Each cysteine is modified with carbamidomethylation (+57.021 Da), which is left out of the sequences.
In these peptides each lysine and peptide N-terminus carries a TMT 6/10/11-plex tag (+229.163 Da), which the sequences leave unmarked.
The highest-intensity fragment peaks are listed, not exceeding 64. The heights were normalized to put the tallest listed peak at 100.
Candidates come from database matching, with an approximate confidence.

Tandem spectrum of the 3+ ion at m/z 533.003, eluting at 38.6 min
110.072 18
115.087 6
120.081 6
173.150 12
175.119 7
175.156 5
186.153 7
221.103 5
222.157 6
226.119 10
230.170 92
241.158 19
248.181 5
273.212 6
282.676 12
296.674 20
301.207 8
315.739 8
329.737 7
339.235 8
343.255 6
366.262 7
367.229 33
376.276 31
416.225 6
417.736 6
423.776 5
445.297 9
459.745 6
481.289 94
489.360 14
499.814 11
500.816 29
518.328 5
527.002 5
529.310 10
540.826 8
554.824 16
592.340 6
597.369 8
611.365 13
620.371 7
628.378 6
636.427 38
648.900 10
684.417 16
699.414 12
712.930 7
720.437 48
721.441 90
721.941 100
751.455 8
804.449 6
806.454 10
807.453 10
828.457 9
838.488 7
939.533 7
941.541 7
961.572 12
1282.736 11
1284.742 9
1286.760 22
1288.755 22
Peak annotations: 376.28 y1 +K; 489.36 y2 +L; 636.43 y3 +F; 751.46 y4 +D; 838.49 y5 +S; 939.53 y6 +T; 648.90 y7(2+) +K; 301.21 b1 +A; 329.74 b2(2+) +K; 423.78 b4(2+) +TS; 961.57 b5 +D; 481.29 b5(2+); 554.82 b6(2+) +F; 611.37 b7(2+) +L; 367.23 y4-H2O(2+); 273.21 a1; 527.00 p-H2O(3+); 120.08 imm(F); 230.17 intact tag
Interpretation: AKTSDFLK [99%]
Formula: C65[13C]12H128N13[15N]3O19
Monoisotopic mass: 1595.9855 Da
Matched intensity: 39%
Protein: Actin-related protein 2/3 complex subunit 2 (Arpc2, P85970)
Location: 268-275
Protein's organism: Rattus norvegicus
Neutral mass: 1595.987 Da

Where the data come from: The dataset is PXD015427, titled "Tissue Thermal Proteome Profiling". This one is from Rattus norvegicus. Cleaved with trypsin. These are HCD spectra acquired on Q Exactive.